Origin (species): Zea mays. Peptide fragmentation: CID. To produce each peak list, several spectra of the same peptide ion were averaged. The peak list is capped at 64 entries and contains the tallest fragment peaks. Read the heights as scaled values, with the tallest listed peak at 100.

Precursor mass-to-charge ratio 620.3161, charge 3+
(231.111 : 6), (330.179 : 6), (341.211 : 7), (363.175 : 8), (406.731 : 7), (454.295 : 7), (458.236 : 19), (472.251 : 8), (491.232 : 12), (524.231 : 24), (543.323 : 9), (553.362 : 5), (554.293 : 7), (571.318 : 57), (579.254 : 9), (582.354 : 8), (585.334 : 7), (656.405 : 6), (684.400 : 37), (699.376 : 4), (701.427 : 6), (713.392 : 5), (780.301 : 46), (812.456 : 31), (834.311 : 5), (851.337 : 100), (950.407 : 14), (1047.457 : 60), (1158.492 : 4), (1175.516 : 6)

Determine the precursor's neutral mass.
Neutral mass: 1857.926 Da; formula: (m/z − 1.00728) × 3.

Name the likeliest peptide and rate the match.
* MVVQLIQPVAC(cam)EQGMR	99%

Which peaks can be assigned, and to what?
231.111 = b2, 330.179 = b3, 341.211 = VQL internal, 363.175 = y3, 454.295 = VQLI internal, 458.236 = b4, 491.232 = y4, 524.231 = y9^2, 543.323 = a5, 554.293 = b5-NH3, 571.318 = b5, 579.254 = y10-H2O^2, 656.405 = a6, 684.400 = b6, 780.301 = y6, 812.456 = b7, 834.311 = y7-NH3, 851.337 = y7, 950.407 = y8, 1047.457 = y9, 1158.492 = y10-NH3, 1175.516 = y10